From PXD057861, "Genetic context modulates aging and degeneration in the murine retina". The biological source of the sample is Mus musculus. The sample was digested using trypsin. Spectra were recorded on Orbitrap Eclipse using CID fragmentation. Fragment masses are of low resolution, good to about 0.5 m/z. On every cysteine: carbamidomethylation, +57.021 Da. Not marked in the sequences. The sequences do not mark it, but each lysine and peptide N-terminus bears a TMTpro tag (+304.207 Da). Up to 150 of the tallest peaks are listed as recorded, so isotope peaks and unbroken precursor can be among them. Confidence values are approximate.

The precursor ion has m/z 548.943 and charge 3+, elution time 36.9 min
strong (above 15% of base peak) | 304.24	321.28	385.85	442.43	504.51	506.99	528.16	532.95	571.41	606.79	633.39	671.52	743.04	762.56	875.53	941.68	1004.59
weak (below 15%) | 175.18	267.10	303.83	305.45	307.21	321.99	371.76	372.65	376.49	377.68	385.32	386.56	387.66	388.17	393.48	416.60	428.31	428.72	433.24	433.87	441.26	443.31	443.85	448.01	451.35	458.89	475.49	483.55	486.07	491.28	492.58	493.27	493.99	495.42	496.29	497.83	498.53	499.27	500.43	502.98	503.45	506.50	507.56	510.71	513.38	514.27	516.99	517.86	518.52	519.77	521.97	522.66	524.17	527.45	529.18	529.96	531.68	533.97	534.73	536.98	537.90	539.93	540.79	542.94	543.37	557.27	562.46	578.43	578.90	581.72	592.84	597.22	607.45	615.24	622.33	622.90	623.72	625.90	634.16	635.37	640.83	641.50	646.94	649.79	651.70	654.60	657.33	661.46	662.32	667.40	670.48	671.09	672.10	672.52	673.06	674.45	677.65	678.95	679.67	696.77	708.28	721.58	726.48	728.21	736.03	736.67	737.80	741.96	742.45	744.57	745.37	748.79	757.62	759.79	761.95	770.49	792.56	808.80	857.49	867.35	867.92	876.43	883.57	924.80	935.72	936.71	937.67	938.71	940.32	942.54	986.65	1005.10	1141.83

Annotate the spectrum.
- y1+, 175.18
- y2+, 304.24
- y5+, 633.39
- y6+, 762.56
- y7+, 875.53
- y8+, 1004.59
- b1+, 376.49
- b3+, 641.50
- b3++, 321.28
- b4+, 770.49
- b4++, 385.85
- b5+, 883.57
- b5++, 442.43
- b6++, 506.99
- b8++, 606.79
- b9++, 671.52
- b10++, 736.03
- b2+ or y4+, 504.51
- y9++ or b7++, 571.41
- b1+ M+1, 377.68
- y7+ M+1, 876.43

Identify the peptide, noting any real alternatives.
1) AQHELEEAEER | 99%

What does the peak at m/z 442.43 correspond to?
m/z 442.43 represents b5++, namely the first 5 residues (AQHEL), charge 2+.

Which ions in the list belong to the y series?
y1, y2, y5, y6, y7 and y8.

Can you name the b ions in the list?
b1, b3, b4, b5, b6, b8, b9 and b10.

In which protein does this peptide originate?
Myosin-3 (Myh3, P13541), residues 1900 to 1910.